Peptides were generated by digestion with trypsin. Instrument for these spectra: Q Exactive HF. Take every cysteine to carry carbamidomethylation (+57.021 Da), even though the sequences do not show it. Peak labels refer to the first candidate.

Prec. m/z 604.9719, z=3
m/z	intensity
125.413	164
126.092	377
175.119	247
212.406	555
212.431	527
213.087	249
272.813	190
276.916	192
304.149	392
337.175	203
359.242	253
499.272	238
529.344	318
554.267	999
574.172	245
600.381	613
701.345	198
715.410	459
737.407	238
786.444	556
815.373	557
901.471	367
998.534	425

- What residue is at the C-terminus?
  It is arginine (R).

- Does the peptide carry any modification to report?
  Yes (acetylation on K13).

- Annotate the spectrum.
  175.119 -> y1+, 359.242 -> y3+, 529.344 -> y4+, 600.381 -> y5+, 715.410 -> y6+, 786.444 -> y7+, 901.471 -> y8+, 998.534 -> y9+, 554.267 -> b5+, 701.345 -> b6+, 815.373 -> b7+, 213.087 -> internal-PD, 126.092 -> K(ac)-NH3 immonium

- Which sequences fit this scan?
  RPANDFNPDADAK[Acetyl]ALR
Confidence: very strong, 99%
Other candidates: nothing close